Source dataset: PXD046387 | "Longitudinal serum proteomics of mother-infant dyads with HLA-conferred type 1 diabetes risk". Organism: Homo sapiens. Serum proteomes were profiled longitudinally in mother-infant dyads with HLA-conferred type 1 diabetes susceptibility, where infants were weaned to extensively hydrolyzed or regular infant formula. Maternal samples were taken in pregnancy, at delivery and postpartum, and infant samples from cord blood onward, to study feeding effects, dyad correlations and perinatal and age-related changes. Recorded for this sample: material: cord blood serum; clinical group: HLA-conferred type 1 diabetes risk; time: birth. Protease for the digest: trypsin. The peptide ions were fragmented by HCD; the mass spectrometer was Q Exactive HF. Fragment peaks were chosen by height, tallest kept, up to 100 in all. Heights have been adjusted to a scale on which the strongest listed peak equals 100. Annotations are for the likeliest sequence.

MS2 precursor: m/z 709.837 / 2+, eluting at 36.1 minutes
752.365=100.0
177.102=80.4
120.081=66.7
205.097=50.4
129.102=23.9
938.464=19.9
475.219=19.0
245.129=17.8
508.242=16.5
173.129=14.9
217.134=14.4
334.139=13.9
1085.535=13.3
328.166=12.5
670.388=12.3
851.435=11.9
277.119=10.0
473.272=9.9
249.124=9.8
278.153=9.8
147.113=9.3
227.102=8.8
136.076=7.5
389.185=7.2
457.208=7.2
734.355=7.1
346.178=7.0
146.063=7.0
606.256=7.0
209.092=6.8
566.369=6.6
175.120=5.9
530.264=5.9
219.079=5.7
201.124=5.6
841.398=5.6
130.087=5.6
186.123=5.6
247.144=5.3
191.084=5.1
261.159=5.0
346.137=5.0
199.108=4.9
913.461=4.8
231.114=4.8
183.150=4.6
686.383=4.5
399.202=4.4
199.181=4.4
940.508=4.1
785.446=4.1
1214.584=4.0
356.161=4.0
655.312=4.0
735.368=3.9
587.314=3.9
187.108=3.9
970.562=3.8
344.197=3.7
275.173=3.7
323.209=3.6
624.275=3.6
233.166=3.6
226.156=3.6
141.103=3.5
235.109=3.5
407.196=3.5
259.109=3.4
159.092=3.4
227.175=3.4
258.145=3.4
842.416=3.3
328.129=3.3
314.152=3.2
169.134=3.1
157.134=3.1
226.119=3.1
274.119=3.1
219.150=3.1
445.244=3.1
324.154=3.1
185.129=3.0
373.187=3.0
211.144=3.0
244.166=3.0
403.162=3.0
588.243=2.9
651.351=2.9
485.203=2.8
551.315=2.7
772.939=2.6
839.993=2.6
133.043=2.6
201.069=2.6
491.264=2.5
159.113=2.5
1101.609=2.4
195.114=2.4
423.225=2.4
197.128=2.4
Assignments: y1 +K at 147.11; y2 +M at 278.15; y3 +E at 407.20; y4 +T at 508.24; y5 +F at 655.31; y6 +P at 752.37; y7 +V at 851.44; y8 +S at 938.46; y9 +F at 1085.54; y10 +E at 1214.58; b2 +GF at 205.10; b3 +E at 334.14; y1-H2O at 129.10; y1-NH3 at 130.09; y3-H2O at 389.19; y6-H2O at 734.36; a2 at 177.10; internal SV-CO at 159.11; internal VP-CO at 169.13; internal SV at 187.11; internal VP at 197.13; internal PF-CO at 217.13; internal FT-H2O at 231.11; internal FS at 235.11; internal PF at 245.13; internal FT at 249.12; internal FE-H2O at 259.11; internal FE at 277.12; internal PFT-H2O at 328.17; internal VPF at 344.20; internal PFT at 346.18; internal VPFT at 445.24; internal PFTE at 475.22; internal PFTEM at 606.26; imm. F at 120.08
Peptide: GFEFSVPFTEMK
Confidence: confident, 99%
Molecular formula: C67H95N13O19S | Calculated mass: 1417.6588 Da | Protein match: Tenascin-X (TNXB, P22105) | Position in protein: 4220-4231 | Organism: Homo sapiens | Residues whose order the peaks leave open: G1-F2